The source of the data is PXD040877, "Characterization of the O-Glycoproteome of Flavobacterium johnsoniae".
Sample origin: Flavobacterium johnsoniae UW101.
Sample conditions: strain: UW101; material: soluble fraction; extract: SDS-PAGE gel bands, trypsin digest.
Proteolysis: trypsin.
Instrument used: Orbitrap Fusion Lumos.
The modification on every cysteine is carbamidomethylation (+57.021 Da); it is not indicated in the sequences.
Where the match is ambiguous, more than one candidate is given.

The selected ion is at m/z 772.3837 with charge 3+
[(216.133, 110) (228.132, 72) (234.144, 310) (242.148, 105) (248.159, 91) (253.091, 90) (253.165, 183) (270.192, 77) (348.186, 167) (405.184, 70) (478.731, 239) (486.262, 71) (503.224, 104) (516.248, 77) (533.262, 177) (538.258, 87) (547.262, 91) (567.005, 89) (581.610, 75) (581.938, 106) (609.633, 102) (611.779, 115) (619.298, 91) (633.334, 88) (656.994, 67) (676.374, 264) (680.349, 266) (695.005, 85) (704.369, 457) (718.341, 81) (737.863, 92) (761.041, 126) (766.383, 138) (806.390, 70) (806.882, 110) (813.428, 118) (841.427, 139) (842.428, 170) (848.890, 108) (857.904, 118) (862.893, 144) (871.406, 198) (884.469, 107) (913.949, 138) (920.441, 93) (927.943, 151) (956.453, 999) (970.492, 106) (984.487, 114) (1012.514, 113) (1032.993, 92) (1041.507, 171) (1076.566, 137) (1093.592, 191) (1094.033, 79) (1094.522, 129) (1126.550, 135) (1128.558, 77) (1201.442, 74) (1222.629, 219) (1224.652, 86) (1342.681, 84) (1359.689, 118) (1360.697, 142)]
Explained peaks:
| m/z | ion |
|---|---|
| 216.133 | y2-H2O+ |
| 228.132 | internal-LN |
| 234.144 | y2+ |
| 253.091 | internal-HD |
| 253.165 | b2-NH3+ |
| 270.192 | b2+ |
| 348.186 | y3+ |
| 478.731 | b8++ |
| 486.262 | b4+ |
| 538.258 | b9-H2O++ |
| 547.262 | b9++ |
| 611.779 | b10++ |
| 633.334 | b5+ |
| 676.374 | a6+ |
| 680.349 | y11++ |
| 704.369 | b6+ |
| 737.863 | y12++ |
| 766.383 | parent-H2O+++ |
| 806.390 | y13++ |
| 806.882 | b13++ |
| 813.428 | a7+ |
| 841.427 | b7+ |
| 862.893 | b14-NH3++ |
| 871.406 | b14++ |
| 927.943 | b15++ |
| 956.453 | b8+ |
| 984.487 | b16++ |
| 1032.993 | b17-NH3++ |
| 1041.507 | b17++ |
| 1076.566 | y9-NH3+ |
| 1093.592 | y9+ |
| 1222.629 | y10+ |
| 1342.681 | y11-NH3+ |
| 1359.689 | y11+ |
| 1360.697 | y11+ 13C |
Proposed peptides:
  IRSEFAHDHESFREILNSK [high, 99%]
Mods: none
Molecular formula: C101H155N31O32
Theoretical neutral mass: 2314.1454 Da
Bond coverage: 13 of 18
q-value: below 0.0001
Species: Flavobacterium johnsoniae
Precursor neutral mass: 2314.129 Da
Stretches of unproven order: I1-R2, S3-E4, S11-R13, S18-K19